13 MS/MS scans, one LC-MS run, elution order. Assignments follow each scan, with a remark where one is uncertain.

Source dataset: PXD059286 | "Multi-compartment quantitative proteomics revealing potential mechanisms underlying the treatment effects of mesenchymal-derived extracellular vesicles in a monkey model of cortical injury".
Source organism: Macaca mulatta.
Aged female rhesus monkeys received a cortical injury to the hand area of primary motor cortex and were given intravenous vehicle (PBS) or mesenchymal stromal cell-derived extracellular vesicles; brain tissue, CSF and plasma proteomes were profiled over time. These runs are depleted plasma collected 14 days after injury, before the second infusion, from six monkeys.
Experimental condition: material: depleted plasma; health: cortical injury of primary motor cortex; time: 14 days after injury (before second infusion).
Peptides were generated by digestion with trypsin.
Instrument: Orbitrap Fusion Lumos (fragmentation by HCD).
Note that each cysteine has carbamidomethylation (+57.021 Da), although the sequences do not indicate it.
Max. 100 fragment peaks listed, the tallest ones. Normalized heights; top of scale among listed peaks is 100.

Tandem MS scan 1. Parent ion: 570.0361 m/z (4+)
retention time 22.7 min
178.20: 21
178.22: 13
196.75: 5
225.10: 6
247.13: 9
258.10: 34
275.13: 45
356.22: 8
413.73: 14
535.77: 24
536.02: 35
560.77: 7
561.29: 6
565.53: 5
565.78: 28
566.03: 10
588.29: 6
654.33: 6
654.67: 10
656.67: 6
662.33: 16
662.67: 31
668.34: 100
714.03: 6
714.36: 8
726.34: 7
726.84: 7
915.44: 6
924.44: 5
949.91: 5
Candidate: HHPEHMSGRPREDRVPPSR
Probability: 0.60
Other candidates: nothing close
Assignments:
356.22: y6++
413.73: y7++
668.34: y17+++
714.03: y18+++
535.77: y18++++
275.13: b2
726.34: b12++
247.13: a2
565.53: parent-H2O++++
565.78: parent-NH3++++
654.33: int PREDR
536.02: y18++++ isotope
566.03: parent-NH3++++ isotope
714.36: y18+++ isotope
726.84: b12++ isotope

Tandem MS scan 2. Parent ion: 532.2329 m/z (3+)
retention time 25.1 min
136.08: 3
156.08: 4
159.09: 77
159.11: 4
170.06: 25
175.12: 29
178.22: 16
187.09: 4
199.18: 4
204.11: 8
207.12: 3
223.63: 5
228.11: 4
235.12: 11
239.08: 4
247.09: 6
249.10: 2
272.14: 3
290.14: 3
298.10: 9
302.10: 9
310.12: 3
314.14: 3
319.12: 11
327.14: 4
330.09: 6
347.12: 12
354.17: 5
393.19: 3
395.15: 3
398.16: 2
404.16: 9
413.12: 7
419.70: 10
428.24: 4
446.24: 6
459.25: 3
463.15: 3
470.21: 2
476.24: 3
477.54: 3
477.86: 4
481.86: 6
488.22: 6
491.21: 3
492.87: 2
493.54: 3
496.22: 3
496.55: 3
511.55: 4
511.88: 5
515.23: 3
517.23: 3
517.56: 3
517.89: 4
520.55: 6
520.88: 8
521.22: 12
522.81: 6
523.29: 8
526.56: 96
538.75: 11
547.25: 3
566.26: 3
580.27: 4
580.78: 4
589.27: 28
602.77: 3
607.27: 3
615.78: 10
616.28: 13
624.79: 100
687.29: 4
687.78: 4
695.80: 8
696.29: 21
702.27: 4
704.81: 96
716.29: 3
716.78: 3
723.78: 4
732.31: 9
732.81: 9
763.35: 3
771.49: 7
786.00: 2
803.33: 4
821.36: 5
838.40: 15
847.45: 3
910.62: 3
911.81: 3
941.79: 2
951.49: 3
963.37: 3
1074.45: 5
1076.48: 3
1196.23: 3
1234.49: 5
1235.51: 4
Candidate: WCATTHNYDRDR
Probability: 0.99
Other candidates: nothing close
Assignments:
175.12: y1
290.14: y2
446.24: y3
223.63: y3++
419.70: y6++
488.22: y7++
1076.48: y8
538.75: y8++
589.27: y9++
393.19: y9+++
624.79: y10++
704.81: y11++
470.21: y11+++
347.12: b2
272.14: y2-H2O
428.24: y3-H2O
580.27: y9-H2O++
615.78: y10-H2O++
616.28: y10-NH3++
695.80: y11-H2O++
696.29: y11-NH3++
702.27: b11-NH3++
319.12: a2
526.56: parent-NH3+++
136.08: imm(Y)
159.09: imm(W)

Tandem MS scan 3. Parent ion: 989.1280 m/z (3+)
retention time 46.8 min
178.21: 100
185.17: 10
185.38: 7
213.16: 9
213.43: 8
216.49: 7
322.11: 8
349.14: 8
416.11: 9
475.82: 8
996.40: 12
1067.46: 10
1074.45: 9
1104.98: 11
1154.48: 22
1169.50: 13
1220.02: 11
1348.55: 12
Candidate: LVTDVTKKEDSCQLGHSAGPCMGMTSR
Probability: 0.60
Other candidates: nothing close
Assignments:
996.40: y9
1067.46: y10
1154.48: y11
1348.55: y13
1104.98: y20++
213.16: b2
185.17: a2

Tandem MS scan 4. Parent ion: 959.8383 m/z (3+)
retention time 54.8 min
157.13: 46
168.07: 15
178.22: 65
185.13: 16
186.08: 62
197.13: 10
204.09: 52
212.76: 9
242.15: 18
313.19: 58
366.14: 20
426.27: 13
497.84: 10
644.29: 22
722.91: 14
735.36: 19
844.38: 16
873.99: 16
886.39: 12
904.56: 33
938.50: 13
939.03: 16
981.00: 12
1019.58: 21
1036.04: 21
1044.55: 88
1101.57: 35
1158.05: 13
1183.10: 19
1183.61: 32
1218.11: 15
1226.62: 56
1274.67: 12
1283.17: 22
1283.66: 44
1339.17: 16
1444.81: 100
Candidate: AIQLSYNPDESSKPNTIDTATLKSRK
Probability: 0.90
Other candidates: nothing close
Assignments:
904.56: y8
1019.58: y9
1444.81: y13
722.91: y13++
873.99: y16++
938.50: y17++
1044.55: y19++
1101.57: y20++
1183.10: y21++
1226.62: y22++
1283.17: y23++
185.13: b2
313.19: b3
426.27: b4
1036.04: y19-NH3++
1218.11: y22-NH3++
1274.67: y23-NH3++
157.13: a2
242.15: int IQ
644.29: int PDESSK
1183.61: y21++ isotope

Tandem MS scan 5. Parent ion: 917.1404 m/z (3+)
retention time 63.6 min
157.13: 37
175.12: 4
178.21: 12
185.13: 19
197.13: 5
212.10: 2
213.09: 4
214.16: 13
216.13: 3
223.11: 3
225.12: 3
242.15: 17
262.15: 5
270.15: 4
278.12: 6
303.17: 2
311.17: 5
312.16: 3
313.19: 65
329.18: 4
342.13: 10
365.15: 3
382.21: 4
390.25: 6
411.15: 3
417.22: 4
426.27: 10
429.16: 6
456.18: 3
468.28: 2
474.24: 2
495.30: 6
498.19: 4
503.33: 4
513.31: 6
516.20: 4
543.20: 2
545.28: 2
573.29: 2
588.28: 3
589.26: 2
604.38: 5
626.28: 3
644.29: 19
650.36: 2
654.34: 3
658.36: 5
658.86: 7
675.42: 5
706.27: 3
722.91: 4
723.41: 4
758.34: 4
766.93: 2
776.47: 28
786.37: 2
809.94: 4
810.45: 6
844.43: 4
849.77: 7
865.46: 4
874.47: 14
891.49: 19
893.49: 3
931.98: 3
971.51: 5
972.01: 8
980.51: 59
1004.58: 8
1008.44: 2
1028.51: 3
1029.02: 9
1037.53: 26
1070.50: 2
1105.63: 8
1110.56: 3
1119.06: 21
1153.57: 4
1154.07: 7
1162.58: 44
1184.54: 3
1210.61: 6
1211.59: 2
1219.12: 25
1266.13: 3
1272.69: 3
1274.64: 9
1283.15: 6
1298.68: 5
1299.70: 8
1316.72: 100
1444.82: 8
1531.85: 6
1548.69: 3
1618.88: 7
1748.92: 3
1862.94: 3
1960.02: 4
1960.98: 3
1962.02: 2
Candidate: AIQLSYNPDESSKPNTIDTATLKSR
Probability: 0.99
Other candidates: nothing close
Assignments:
175.12: y1
262.15: y2
390.25: y3
503.33: y4
604.38: y5
675.42: y6
776.47: y7
891.49: y8
1004.58: y9
1105.63: y10
1316.72: y12
658.86: y12++
1444.82: y13
722.91: y13++
1531.85: y14
1618.88: y15
809.94: y15++
874.47: y16++
1862.94: y17
931.98: y17++
1960.02: y18
980.51: y18++
1037.53: y19++
1119.06: y20++
1162.58: y21++
1219.12: y22++
1283.15: y23++
185.13: b2
313.19: b3
426.27: b4
513.31: b5
1299.70: y12-NH3
650.36: y12-NH3++
865.46: y16-H2O++
971.51: y18-H2O++
1028.51: y19-H2O++
1029.02: y19-NH3++
1110.56: y20-NH3++
1153.57: y21-H2O++
1154.07: y21-NH3++
1210.61: y22-NH3++
1274.64: y23-NH3++
495.30: b5-H2O
658.36: b6-H2O
157.13: a2
212.10: int NP
213.09: int PD
214.16: int IQ-CO
216.13: int SK
242.15: int IQ
278.12: int YN
303.17: int SSK
311.17: int QLS-H2O
329.18: int QLS
342.13: int PDE
365.15: int SYN
429.16: int PDES
456.18: int NPDE
516.20: int PDESS
644.29: int PDESSK
723.41: y13++ isotope
810.45: y15++ isotope
972.01: y18-H2O++ isotope

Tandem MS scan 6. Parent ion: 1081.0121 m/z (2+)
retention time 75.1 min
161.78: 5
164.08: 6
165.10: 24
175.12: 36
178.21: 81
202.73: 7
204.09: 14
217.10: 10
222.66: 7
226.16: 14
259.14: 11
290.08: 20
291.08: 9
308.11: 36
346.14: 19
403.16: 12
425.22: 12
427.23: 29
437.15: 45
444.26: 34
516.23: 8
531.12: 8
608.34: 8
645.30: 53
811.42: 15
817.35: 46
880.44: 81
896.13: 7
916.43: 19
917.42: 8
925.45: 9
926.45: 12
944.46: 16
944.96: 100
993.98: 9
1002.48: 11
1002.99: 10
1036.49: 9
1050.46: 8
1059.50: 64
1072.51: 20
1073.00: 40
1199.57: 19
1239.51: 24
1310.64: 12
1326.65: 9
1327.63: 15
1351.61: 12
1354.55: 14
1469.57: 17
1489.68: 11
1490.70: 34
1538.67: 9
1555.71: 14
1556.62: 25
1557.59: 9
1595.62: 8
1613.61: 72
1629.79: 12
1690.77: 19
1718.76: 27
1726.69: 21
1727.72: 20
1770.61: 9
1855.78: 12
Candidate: TGDEIRYQCINGFYPATR
Probability: 0.90
Other candidates: nothing close
Assignments:
175.12: y1
444.26: y4
811.42: y7
925.45: y8
1326.65: y11
1489.68: y12
944.46: y15++
516.23: b5
259.14: y2-NH3
427.23: y4-NH3
1072.51: parent-NH3++
Probably co-isolated: FCEIGSDDCYVGDGYSYR/2 at m/z 1081.93, with b2 308.11, y3 425.22, b3 437.15, y5 645.30, y7 817.35, y10 1239.51, y12 1469.57, y14 1613.61

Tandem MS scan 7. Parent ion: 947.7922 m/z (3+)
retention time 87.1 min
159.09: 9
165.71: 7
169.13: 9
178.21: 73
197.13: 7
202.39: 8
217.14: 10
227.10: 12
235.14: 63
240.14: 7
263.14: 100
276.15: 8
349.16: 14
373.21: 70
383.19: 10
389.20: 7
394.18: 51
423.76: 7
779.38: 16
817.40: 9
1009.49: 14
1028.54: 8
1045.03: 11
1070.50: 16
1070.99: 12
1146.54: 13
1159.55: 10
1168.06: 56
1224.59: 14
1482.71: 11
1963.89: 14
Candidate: YVMLPVADQYNCIKHYEGSTVPEK
Probability: 0.90
Other candidates: nothing close
Assignments:
276.15: y2
373.21: y3
1009.49: y9
1146.54: y10
1168.06: y20++
1224.59: y21++
263.14: b2
394.18: b3
1159.55: y20-NH3++
235.14: a2
169.13: int PV-CO
197.13: int PV
227.10: int PE
383.19: int PVAD

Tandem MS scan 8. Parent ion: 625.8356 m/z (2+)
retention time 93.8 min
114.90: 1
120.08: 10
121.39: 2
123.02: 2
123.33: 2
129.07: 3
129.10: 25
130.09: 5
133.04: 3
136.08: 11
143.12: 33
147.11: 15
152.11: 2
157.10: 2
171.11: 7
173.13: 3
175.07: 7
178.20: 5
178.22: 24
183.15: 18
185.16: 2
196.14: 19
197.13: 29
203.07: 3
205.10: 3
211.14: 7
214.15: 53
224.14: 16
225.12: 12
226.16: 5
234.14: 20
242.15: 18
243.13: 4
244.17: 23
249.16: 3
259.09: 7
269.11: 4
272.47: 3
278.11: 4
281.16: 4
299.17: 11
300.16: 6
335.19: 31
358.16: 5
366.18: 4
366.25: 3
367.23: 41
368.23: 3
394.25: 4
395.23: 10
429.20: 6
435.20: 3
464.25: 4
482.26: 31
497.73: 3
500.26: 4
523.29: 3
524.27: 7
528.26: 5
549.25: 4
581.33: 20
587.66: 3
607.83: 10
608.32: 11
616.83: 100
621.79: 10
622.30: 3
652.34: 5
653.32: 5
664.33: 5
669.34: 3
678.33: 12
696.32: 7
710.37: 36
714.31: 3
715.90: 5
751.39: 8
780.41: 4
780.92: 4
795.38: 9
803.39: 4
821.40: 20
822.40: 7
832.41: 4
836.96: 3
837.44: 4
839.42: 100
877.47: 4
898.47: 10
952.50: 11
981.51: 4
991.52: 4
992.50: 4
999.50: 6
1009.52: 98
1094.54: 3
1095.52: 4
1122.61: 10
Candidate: QLGIEEVFTSK
Probability: 0.99
Other candidates: nothing close
Assignments:
147.11: y1
234.14: y2
335.19: y3
482.26: y4
581.33: y5
710.37: y6
839.42: y7
952.50: y8
1009.52: y9
1122.61: y10
242.15: b2
299.17: b3
129.10: y1-H2O
130.09: y1-NH3
464.25: y4-H2O
821.40: y7-H2O
822.40: y7-NH3
991.52: y9-H2O
992.50: y9-NH3
224.14: b2-H2O
225.12: b2-NH3
281.16: b3-H2O
394.25: b4-H2O
395.23: b4-NH3
523.29: b5-H2O
524.27: b5-NH3
652.34: b6-H2O
653.32: b6-NH3
751.39: b7-H2O
898.47: b8-H2O
214.15: a2
616.83: parent-H2O++
143.12: int LG-CO
171.11: int LG
243.13: int IE
259.09: int EE
300.16: int GIE
358.16: int EEV
120.08: imm(F)

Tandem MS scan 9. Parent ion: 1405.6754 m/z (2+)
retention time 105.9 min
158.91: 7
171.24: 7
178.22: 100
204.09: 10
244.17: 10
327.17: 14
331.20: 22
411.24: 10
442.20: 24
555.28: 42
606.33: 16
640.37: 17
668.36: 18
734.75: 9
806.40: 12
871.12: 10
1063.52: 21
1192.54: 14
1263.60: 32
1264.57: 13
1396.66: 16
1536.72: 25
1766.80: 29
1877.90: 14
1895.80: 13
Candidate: LPTQDITFQTESSVAEQEAEFQSPK
Probability: 0.90
Other candidates: nothing close
Assignments:
244.17: y2
331.20: y3
606.33: y5
806.40: y7
1063.52: y9
1192.54: y10
1263.60: y11
1536.72: y14
1766.80: y16
555.28: b5
668.36: b6
640.37: a6
1396.66: parent-H2O++
442.20: int PTQD

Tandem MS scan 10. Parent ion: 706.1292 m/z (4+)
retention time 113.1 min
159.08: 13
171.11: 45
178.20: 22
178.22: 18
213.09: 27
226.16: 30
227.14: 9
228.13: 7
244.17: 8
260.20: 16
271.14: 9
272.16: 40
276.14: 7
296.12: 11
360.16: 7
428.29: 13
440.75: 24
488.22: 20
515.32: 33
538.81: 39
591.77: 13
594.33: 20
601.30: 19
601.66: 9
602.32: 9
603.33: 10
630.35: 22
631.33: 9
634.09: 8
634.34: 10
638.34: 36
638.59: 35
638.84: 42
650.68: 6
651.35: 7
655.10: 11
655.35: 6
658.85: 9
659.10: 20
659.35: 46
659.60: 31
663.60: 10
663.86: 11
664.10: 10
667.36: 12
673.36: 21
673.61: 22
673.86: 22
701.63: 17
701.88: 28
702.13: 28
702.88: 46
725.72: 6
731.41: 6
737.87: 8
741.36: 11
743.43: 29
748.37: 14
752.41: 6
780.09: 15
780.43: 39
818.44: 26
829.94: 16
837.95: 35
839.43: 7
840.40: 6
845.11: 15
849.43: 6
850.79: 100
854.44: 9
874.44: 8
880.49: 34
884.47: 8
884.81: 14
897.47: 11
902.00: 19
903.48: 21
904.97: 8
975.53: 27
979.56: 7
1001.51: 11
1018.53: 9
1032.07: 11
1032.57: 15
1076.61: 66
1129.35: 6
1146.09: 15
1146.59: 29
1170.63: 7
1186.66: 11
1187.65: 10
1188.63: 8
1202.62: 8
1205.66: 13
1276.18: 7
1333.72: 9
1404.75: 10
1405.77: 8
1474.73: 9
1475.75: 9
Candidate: LGTPDFQLFKNGVAQEPVHLDSPAIK
Probability: 0.99
Other candidates: nothing close
Assignments:
260.20: y2
428.29: y4
515.32: y5
630.35: y6
743.43: y7
880.49: y8
440.75: y8++
979.56: y9
1076.61: y10
538.81: y10++
1205.66: y11
603.33: y11++
1333.72: y12
667.36: y12++
1404.75: y13
702.88: y13++
752.41: y14++
837.95: y16++
902.00: y17++
601.66: y17+++
975.53: y18++
650.68: y18+++
1032.07: y19++
780.09: y21+++
818.44: y22+++
850.79: y23+++
638.34: y23++++
884.47: y24+++
663.60: y24++++
903.48: y25+++
171.11: b2
272.16: b3
631.33: b11++
1187.65: y11-H2O
1188.63: y11-NH3
594.33: y11-H2O++
658.85: y12-NH3++
741.36: b7-H2O
854.44: b8-H2O
1001.51: b9-H2O
244.17: a3
701.63: parent-H2O++++
701.88: parent-NH3++++
159.08: int GT
213.09: int PD
228.13: int GVA
271.14: int NGV
276.14: int FQ
360.16: int PDF
488.22: int PDFQ
601.30: int PDFQL
748.37: int PDFQLF
638.59: y23++++ isotope
638.84: y23++++ 2nd isotope
663.86: y24++++ isotope
664.10: y24++++ 2nd isotope
702.13: parent-NH3++++ isotope
780.43: y21+++ isotope
884.81: y24+++ isotope
1032.57: y19++ isotope

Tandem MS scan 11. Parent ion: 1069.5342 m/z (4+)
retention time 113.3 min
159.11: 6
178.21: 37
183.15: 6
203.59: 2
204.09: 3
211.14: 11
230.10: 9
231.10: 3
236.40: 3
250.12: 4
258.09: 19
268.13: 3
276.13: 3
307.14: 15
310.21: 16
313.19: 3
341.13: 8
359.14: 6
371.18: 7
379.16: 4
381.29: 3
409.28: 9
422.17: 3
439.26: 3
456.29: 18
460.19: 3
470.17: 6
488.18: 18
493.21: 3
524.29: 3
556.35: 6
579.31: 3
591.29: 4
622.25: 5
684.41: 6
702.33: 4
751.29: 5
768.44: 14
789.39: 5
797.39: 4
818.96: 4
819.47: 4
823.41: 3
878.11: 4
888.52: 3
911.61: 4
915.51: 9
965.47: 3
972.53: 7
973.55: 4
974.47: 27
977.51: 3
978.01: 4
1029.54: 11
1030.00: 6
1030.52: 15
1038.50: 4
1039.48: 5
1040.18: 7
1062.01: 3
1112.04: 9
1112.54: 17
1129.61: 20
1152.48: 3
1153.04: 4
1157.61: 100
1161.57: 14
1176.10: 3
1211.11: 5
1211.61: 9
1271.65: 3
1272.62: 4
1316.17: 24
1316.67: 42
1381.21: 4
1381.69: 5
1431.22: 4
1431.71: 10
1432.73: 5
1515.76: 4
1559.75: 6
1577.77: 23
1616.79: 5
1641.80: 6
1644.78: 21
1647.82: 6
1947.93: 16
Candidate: SVLRPSQFGGQPCTEPLVVFQPCIPSKLCKIEEADCK
Probability: 0.99
Other candidates: nothing close
Assignments:
307.14: y2
422.17: y3
493.21: y4
622.25: y5
751.29: y6
1577.77: y13
789.39: y13++
1947.93: y16
974.47: y16++
1038.50: y17++
1112.04: y18++
1161.57: y19++
1211.11: y20++
1316.17: y22++
1431.22: y24++
1559.75: y26++
1040.18: y26+++
456.29: b4
768.44: b7
915.51: b8
972.53: b9
1029.54: b10
1157.61: b11
579.31: b11++
1515.76: b14
1644.78: b15
977.51: b18++
965.47: y16-H2O++
1030.00: y17-NH3++
1153.04: y19-NH3++
439.26: b4-NH3
1432.73: b26-H2O++
159.11: a2
1129.61: a11
1616.79: a15
183.15: int PL-CO
211.14: int PL
230.10: int PC-CO
231.10: int TE
258.09: int PC
276.13: int QF
310.21: int PLV
313.19: int PSK
341.13: int PCT-H2O
359.14: int PCT
371.18: int PCI
409.28: int PLVV
488.18: int PCTE
556.35: int PLVVF
684.41: int PLVVFQ
978.01: b18++ isotope
1112.54: y18++ isotope
1316.67: y22++ isotope

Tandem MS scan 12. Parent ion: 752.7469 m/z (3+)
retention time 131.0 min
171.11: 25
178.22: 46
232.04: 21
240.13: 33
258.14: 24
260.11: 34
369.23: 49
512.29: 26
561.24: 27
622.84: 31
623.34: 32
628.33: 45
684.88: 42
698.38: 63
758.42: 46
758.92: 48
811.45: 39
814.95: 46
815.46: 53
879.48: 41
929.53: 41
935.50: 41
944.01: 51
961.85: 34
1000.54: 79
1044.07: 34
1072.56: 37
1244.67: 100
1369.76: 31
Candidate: LGSLQELFLDSNKISELPPR
Probability: 0.90
Other candidates: nothing close
Assignments:
369.23: y3
698.38: y6
811.45: y7
684.88: y12++
758.42: y13++
814.95: y14++
879.48: y15++
171.11: b2
258.14: b3
628.33: b6
240.13: b3-H2O
935.50: b17-H2O++
758.92: y13++ isotope

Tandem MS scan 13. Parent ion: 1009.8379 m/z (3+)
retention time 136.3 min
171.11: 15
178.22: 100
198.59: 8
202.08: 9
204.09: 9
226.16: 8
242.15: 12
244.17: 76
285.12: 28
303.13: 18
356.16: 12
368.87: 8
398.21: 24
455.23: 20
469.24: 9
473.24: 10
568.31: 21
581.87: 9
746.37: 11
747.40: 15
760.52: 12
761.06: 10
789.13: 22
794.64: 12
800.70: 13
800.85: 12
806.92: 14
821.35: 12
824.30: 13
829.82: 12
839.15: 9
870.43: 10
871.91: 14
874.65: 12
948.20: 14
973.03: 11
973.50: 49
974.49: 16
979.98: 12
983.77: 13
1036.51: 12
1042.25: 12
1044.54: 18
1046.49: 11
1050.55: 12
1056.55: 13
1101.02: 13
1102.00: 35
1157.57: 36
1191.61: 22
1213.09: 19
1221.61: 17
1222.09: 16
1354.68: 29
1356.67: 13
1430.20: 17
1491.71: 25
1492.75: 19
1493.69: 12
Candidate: AVSGGTIQIENGYFVHYFAPEGLTTMPK
Probability: 0.90
Other candidates: nothing close
Assignments:
244.17: y2
747.40: y7
973.50: y9
1044.54: y10
1191.61: y11
1354.68: y12
1491.71: y13
746.37: y13++
1036.51: y18++
1101.02: y19++
1157.57: y20++
1221.61: y21++
171.11: b2
473.24: b6
226.16: y2-H2O
1213.09: y21-NH3++
455.23: b6-H2O
568.31: b7-H2O
202.08: int SGG
303.13: int SGGT